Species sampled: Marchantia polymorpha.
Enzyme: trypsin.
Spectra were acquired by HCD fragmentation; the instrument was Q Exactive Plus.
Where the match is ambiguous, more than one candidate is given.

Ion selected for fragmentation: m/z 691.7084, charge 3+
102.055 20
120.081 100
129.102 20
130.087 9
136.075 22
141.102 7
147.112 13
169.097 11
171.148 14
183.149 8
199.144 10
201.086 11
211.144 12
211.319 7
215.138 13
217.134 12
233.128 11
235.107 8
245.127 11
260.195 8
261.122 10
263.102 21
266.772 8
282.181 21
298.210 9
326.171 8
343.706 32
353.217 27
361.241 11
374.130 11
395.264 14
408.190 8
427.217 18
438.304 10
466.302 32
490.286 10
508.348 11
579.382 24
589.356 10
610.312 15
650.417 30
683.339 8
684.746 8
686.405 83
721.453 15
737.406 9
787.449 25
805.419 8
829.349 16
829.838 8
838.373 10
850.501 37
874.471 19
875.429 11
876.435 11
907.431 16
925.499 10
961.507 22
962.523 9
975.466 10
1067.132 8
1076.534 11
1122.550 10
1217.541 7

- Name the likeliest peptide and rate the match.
  - APLAILAAEFDSSTPVETIK	confident

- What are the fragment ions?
  imm. E = 102.055, imm. F = 120.081, y1-18 = 129.102, y1-17 = 130.087, a2 = 141.102, y1 = 147.112, b2 = 169.097, internal PL-28 = 183.149, internal AE = 201.086, internal PL = 211.144, internal TI = 215.138, internal FD-28 = 235.107, y2 = 260.195, internal FD = 263.102, b3 = 282.181, internal LAI = 298.210, internal PVE = 326.171, y6^2 = 343.706, b4 = 353.217, y3 = 361.241, internal PLAI = 395.264, internal TPVE = 427.217, a5 = 438.304, b5 = 466.302, y4 = 490.286, internal PLAIL = 508.348, b6 = 579.382, y5 = 589.356, b7 = 650.417, y6 = 686.405, b8 = 721.453, y7 = 787.449, b9 = 850.501, y8 = 874.471, y9 = 961.507, y10 = 1076.534